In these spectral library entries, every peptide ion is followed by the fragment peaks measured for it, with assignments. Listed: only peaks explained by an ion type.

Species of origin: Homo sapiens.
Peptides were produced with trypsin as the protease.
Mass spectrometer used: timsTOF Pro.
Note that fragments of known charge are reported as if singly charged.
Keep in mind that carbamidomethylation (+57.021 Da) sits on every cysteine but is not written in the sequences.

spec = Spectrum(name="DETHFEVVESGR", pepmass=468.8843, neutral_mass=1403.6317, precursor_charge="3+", mz_array=np.array([301.16,319.17,414.18,430.20,448.22,547.29,572.28,630.26,759.29,858.36,922.47,957.42,1289.63]), intensity_array=np.array([6,9,10,12,100,35,8,37,80,26,23,7,14]), ann=["y3-H2O","y3","internal HFE","y4-H2O","y4","y5","y10-NH3++","b5","b6","b7","y8","b8","y11"])
Assignment confidence: 99%

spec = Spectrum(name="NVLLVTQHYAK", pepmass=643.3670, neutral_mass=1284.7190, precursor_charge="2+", mz_array=np.array([327.20,381.22,527.80,629.31,646.33,747.37,846.45,905.52,959.53,1072.62]), intensity_array=np.array([12,13,13,27,23,67,83,12,100,81]), ann=["b3","y3","y9-H2O++","y5-NH3","y5","y6","y7","b8","y8","y9"])
Assignment confidence: 99%

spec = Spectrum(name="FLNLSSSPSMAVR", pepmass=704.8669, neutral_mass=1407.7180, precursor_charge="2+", mz_array=np.array([233.17,261.16,375.20,660.35,747.38,834.42,921.45,1148.57]), intensity_array=np.array([13,18,58,30,26,12,100,10]), ann=["a2","b2","b3","y6","y7","y8","y9","y11"])
Assignment confidence: 99%

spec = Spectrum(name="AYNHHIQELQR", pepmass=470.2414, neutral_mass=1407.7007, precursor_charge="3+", mz_array=np.array([432.71,464.57,595.28,623.27,669.34,673.37,786.45,923.52,993.47,1060.56,1174.61]), intensity_array=np.array([8,14,15,15,11,71,100,23,12,26,44]), ann=["b7++","p-NH3+++","a5","b5","y10++","y5","y6","y7","b8","y8","y9"])
Assignment confidence: 99%